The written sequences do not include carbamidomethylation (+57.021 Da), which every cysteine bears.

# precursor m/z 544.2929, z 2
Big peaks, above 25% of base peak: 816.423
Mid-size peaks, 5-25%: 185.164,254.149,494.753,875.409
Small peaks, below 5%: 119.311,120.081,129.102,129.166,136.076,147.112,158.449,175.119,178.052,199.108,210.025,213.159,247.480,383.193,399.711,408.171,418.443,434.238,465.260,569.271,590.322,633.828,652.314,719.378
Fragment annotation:
816.423,y_7
254.149,b_3-H2O
129.102,y_1-H2O
465.260,y_8++
719.378,y_6
569.271,internal PEGVW
399.711,y_7-H2O++
434.238,y_3
590.322,y_5
383.193,internal PEGV
147.112,y_1
Likeliest peptide: ASIPEGVWTK (secure)
Modified residues: none; Molecular formula: C50H78N12O15; Precursor error: +0.3 ppm; Intensity explained: 65%; Bonds covered: 6 of 9; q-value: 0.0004; Precursor neutral mass: 1086.571 Da

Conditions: Sample: Escherichia coli. Sample conditions: strain: chi1488 (minicell-producing); material: minicells (cell poles); extract: anti-GFP pull-down of MS2-GFP-bound RNA, on-bead tryptic digest. Digest: trypsin. MS instrument: Q Exactive Plus. Multiply charged fragments may be listed at their singly charged m/z, since the data were charge-deconvoluted.